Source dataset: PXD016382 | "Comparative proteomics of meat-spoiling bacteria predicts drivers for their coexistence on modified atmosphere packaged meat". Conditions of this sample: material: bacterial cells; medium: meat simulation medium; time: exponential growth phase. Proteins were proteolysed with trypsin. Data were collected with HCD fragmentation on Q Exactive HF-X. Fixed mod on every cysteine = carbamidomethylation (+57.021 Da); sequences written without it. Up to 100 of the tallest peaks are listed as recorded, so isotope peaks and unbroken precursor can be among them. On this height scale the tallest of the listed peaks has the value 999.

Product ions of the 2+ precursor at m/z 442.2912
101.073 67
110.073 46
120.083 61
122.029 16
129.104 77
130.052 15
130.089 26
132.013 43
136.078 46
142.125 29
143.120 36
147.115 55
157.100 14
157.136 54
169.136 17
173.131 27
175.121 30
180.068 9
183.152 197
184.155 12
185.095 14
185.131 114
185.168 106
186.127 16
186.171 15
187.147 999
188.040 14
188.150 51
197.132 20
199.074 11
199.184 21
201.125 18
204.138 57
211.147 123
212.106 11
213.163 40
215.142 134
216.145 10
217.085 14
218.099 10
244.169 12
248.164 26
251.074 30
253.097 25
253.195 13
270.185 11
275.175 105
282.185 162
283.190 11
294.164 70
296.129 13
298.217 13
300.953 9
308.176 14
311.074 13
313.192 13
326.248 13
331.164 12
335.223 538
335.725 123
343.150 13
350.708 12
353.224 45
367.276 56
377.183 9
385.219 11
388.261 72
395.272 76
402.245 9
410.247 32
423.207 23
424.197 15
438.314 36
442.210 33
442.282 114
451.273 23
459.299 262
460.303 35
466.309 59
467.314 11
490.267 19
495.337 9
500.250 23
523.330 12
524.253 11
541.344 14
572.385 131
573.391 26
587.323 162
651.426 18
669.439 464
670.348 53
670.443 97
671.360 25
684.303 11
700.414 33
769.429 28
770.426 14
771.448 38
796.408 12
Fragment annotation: 147.115 [y1], 204.138 [y2], 275.175 [y3], 388.261 [y4], 459.299 [y5], 572.385 [y6], 669.439 [y7], 335.223 [y7^2], 215.142 [b2], 129.104 [y1-H2O], 130.089 [y1-NH3], 186.127 [y2-H2O], 197.132 [b2-H2O], 187.147 [a2], 183.152 [IP-CO internal], 211.147 [IP internal], 282.185 [PLA internal], 313.192 [AIAG internal], 466.309 [PLAIA internal], 523.330 [PLAIAG internal], 184.155 [IP-CO internal isotope], 188.150 [a2 isotope], 216.145 [b2 isotope], 283.190 [PLA internal isotope], 335.725 [y7^2 isotope], 460.303 [y5 isotope], 467.314 [PLAIA internal isotope], 573.391 [y6 isotope], 670.443 [y7 isotope]
Potential peptides:
* TIPLAIAGK (confidence 99%)
Modified residues: none; Calculated mass: 882.5539 Da; Precursor mass error: +15.8 ppm; Explained intensity: 65%; Bond coverage: 7 of 8; Protein match: DEAD-box ATP-dependent RNA helicase CshA (cshA, A0A2X0QDV6); Location: 32-40; Observed mass: 882.568 Da; Order not shown by the fragments: T1-I2
Looks chimeric with: IALPLSDR (2+), giving 175.121 [y1], 185.131 [b2], 298.217 [b3], 377.183 [y3], 395.272 [b4], 490.267 [y4], 587.323 [y5], 700.414 [y6], 771.448 [y7]